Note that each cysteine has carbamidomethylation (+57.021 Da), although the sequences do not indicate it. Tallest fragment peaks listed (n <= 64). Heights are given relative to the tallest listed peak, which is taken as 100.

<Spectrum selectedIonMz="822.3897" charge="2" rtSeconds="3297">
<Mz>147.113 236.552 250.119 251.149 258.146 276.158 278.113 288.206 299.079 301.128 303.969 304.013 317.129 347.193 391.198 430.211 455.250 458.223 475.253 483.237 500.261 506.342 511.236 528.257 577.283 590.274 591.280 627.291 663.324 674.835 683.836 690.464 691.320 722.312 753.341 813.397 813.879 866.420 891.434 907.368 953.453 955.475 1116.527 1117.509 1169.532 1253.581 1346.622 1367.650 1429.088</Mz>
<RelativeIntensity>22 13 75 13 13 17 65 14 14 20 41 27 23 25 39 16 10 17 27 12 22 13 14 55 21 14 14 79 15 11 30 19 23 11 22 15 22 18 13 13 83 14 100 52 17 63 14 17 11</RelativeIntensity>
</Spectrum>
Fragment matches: 147.113: y1 +K, 276.158: y2 +E, 347.193: y3 +A, 475.253: y4 +Q, 590.274: y5 +D, 753.341: y6 +Y, 866.420: y7 +L, 953.453: y8 +S, 1116.527: y9 +Y, 1253.581: y10 +H, 627.291: y10++, 683.836: y11++ +L, 278.113: b2 +NY, 391.198: b3 +L, 528.257: b4 +H, 691.320: b5 +Y, 891.434: b7 +SL, 1169.532: b9 +YD, 258.146: y2-H2O, 458.223: y4-NH3, 674.835: y11-H2O++, 511.236: b4-NH3, 250.119: a2, 500.261: a4, 663.324: a5, 813.879: p-NH3++, 251.149: int. LH, 301.128: int. HY
Top hit: NYLHYSLYDQAEK
P(correct): 99%
Other contenders: nothing close
Chemical formula: C75H106N18O24; Calculated mass: 1642.7627 Da; Precursor mass error: +1.3 ppm; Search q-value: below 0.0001; From protein: 26S proteasome non-ATPase regulatory subunit 3 (PSMD3, Q2KJ46); Location: 257-269; Protein's organism: Bos taurus; Measured neutral mass: 1642.765 Da

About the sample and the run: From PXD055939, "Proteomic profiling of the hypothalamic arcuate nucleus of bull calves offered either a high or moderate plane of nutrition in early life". The sample material stems from Bos taurus. Recorded for this sample: material: hypothalamic arcuate nucleus. Proteolytic enzyme: trypsin. Fragmentation was carried out by HCD, with Q Exactive HF as the instrument.